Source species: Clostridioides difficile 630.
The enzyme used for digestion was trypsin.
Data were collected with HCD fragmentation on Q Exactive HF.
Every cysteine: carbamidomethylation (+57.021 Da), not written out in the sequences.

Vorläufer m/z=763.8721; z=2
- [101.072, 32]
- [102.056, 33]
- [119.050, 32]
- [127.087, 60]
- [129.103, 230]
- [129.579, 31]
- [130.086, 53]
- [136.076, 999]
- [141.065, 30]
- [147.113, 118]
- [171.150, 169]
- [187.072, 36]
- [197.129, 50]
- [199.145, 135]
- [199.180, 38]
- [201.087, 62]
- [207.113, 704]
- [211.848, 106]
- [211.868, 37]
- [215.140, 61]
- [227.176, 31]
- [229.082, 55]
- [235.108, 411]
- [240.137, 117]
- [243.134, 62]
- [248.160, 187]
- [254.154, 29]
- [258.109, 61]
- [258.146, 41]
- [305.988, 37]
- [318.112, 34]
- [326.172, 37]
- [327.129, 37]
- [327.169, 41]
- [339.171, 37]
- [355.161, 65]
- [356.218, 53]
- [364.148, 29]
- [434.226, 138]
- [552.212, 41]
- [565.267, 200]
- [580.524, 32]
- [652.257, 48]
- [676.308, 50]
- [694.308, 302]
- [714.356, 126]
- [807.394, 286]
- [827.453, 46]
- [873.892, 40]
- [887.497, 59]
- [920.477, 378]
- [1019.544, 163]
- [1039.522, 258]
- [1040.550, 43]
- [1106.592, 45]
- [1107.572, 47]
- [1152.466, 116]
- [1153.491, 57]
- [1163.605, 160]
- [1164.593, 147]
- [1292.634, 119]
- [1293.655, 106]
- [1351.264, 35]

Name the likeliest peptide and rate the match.
YAEGSVLIEMGETK
Estimated confidence: 0.99

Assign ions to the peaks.
m/z 147.11: y1
m/z 248.16: y2
m/z 434.23: y4
m/z 565.27: y5
m/z 694.31: y6
m/z 807.39: y7
m/z 920.48: y8
m/z 1019.54: y9
m/z 1106.59: y10
m/z 1163.61: y11
m/z 1292.63: y12
m/z 235.11: b2
m/z 364.15: b3
m/z 129.10: y1-H2O
m/z 130.09: y1-NH3
m/z 676.31: y6-H2O
m/z 207.11: a2
m/z 187.07: int(EG)
m/z 199.18: int(LI-CO)
m/z 201.09: int(AE)
m/z 215.14: int(IE-CO)
m/z 227.18: int(LI)
m/z 243.13: int(IE)
m/z 258.11: int(AEG)
m/z 318.11: int(EMG)
m/z 356.22: int(LIE)
m/z 102.06: imm. E
m/z 136.08: imm. Y